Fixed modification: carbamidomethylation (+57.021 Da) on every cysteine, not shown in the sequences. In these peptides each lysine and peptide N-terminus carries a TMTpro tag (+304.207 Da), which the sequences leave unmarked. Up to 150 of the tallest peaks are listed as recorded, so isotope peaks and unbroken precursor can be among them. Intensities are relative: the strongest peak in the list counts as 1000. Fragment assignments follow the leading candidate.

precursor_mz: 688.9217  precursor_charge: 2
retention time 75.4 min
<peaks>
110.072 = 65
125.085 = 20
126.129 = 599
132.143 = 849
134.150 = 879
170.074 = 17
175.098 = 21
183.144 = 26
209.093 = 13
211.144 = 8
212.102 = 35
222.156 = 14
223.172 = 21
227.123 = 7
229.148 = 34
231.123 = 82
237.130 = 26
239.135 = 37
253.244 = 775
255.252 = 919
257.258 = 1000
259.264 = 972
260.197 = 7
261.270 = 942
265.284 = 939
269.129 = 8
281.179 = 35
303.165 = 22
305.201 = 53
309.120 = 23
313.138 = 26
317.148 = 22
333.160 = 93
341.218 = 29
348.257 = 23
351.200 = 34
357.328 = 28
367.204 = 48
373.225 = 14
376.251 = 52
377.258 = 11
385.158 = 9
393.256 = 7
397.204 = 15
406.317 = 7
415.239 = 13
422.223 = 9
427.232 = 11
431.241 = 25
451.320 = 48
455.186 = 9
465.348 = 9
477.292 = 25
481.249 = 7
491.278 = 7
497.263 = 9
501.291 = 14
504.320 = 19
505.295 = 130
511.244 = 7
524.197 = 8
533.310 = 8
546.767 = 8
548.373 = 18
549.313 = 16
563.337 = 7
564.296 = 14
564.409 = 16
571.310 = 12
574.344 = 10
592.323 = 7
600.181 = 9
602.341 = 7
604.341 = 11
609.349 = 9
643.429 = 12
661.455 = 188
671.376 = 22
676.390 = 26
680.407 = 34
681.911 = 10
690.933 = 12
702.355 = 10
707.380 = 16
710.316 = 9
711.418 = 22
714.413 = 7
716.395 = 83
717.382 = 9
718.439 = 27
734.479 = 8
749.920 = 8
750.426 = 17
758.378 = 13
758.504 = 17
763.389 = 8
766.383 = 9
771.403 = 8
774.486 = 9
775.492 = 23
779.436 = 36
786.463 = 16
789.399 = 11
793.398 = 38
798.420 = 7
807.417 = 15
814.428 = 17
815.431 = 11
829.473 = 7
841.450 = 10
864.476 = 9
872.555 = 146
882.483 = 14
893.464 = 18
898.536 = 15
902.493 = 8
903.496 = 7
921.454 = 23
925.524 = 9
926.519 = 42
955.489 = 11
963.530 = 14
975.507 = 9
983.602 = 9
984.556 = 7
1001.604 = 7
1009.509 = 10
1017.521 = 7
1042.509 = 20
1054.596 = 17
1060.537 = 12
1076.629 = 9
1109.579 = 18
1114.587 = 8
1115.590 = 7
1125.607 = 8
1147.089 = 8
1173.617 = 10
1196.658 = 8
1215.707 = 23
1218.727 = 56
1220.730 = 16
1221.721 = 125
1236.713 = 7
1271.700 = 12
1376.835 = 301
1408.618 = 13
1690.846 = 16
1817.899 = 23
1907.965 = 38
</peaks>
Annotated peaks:
mz,ion
126.13,reporter
132.14,reporter
134.15,reporter
348.26,a1
376.25,b1
377.26,b1 13C
451.32,y1
477.29,a2
505.30,b2
564.41,y2
574.34,a3
602.34,b3
661.46,y3
680.41,prec-17^2
716.40,b4
775.49,y4
872.56,y5
898.54,a6
926.52,b6
983.60,y6-18
984.56,y6-17
1001.60,y6
1376.84,prec
Suggested sequence: AEPNPLK
Chance of being right: 90%
Modifications: only the fixed ones; Formula: C50[13C]14H107N11[15N]4O17; Calculated mass: 1375.8320 Da; Precursor mass error: -2.3 ppm; Matched intensity: 31%; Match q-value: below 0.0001; Order taken from the database: none

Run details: Species of origin: Cricetulus griseus. Recorded for this sample: run type: fraction series; strain: CHO-K1 GS; material: cells; extract: tryptic peptides, high pH reversed-phase fraction; fraction: fraction 3. Protease for the digest: trypsin. Instrument used: timsTOF Pro.